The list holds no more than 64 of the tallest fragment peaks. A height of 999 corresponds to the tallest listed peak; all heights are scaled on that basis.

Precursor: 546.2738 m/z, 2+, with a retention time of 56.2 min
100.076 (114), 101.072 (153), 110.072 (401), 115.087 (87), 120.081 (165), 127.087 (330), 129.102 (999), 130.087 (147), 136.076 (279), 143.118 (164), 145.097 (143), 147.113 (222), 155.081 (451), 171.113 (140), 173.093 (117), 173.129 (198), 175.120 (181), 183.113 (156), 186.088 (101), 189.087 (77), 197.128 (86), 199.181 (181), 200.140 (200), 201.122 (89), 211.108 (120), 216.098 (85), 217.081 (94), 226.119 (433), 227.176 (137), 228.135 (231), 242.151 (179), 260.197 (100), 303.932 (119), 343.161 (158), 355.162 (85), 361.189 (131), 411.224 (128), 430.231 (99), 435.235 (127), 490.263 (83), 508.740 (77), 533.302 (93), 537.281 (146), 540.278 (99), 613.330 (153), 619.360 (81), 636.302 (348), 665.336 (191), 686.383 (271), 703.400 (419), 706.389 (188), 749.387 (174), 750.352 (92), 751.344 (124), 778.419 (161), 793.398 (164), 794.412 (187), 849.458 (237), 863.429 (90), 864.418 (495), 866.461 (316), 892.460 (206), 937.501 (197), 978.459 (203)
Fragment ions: y1 = 147.113, y2 = 260.197, y5 = 636.302, y6 = 749.387, y7 = 864.418, y8 = 978.459, b2 = 228.135, b3 = 343.161, y1-H2O = 129.102, y1-NH3 = 130.087, b2-NH3 = 211.108, a2 = 200.140
Possible sequences:
#1 LNDLSC(cam)ELK 0.99
Modified residues: carbamidomethylation on C6; Formula: C45H78N12O17S; Error: +0.2 ppm; Share of listed intensity explained: 28%; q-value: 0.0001; Observed mass: 1090.533 Da; Order taken from the database: S5-E7
Further peaks fit a co-eluting peptide: GPAYGLSAEVK [z=2] - b2 = 155.081, b3 = 226.119, y7 = 703.400, y8 = 866.461, y9 = 937.501

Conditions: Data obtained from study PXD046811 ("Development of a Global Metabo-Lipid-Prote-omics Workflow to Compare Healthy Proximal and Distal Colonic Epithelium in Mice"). Sample origin: Mus musculus. Sample conditions: genotype: wild type; health: healthy. The proteins were cleaved with trypsin. Instrument = Q Exactive HF-X; fragmentation = HCD.